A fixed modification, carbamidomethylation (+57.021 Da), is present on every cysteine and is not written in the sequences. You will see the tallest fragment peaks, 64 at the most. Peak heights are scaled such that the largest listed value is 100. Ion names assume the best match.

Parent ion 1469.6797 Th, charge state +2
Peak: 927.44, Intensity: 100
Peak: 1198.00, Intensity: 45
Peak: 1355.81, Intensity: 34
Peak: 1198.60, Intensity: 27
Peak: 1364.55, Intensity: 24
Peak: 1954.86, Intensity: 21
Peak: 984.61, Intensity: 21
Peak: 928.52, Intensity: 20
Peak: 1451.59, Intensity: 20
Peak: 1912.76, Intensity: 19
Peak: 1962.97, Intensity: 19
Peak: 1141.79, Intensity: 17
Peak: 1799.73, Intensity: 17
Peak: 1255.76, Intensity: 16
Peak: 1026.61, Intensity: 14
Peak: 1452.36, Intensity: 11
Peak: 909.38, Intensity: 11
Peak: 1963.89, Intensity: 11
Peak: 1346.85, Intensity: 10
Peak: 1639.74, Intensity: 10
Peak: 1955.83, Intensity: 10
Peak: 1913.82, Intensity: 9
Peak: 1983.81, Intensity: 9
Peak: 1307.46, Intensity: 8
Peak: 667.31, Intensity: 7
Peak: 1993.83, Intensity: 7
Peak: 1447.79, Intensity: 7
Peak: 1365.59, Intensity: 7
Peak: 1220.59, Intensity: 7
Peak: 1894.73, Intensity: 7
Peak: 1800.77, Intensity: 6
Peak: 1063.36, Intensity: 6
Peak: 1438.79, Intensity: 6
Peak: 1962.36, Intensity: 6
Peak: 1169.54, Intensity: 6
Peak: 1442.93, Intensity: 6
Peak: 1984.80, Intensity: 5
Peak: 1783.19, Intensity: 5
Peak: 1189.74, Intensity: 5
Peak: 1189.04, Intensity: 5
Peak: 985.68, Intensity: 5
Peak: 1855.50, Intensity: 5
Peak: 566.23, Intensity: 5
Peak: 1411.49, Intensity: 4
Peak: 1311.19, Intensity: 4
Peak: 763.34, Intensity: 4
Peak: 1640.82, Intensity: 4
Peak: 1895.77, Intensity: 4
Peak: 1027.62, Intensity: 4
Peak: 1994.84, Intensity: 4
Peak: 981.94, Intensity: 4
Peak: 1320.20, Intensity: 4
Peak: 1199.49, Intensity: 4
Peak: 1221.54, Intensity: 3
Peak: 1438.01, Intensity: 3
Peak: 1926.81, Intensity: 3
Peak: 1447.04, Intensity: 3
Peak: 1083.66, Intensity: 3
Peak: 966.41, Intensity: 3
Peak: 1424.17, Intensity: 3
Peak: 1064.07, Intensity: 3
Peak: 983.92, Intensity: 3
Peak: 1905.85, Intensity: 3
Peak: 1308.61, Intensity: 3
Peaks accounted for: -
Match: none found
Measured neutral mass: 2937.345 Da

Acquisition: Proteins were digested with trypsin. Which instrument? LTQ Orbitrap. Fragment masses are of low resolution, good to about 0.5 m/z.